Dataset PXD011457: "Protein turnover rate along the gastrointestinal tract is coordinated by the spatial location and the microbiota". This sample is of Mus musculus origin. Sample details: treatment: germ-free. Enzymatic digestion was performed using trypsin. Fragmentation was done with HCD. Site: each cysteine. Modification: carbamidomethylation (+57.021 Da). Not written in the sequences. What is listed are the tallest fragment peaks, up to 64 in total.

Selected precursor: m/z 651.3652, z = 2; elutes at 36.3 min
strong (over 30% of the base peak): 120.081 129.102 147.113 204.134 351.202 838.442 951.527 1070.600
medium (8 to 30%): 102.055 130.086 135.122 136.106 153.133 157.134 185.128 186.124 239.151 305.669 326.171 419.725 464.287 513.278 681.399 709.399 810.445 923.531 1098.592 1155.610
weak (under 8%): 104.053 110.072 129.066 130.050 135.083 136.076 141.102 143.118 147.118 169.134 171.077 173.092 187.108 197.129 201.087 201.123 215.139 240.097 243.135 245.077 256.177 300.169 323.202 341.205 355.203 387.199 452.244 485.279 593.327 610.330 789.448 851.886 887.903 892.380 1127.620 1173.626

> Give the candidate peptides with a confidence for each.
VRAGEPVELFGK - 0.99

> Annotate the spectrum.
immonium E: 102.055
immonium F: 120.081
int AG: 129.066
y1-H2O: 129.102
y1-NH3: 130.086
y1: 147.113
int PV-CO: 169.134
y2-H2O: 186.124
y2-NH3: 187.108
int PV: 197.129
y2: 204.134
int EL-CO: 215.139
b2-NH3: 239.151
int EL: 243.135
b2: 256.177
b6++: 305.669
int EPV: 326.171
y3: 351.202
b7++: 355.203
b8++: 419.725
y4: 464.287
a5: 485.279
b5: 513.278
y5: 593.327
b6: 610.330
b7: 709.399
y7: 789.448
a8: 810.445
b8: 838.442
a9: 923.531
b9: 951.527
a10: 1070.600
b10: 1098.592
a11: 1127.620
b11: 1155.610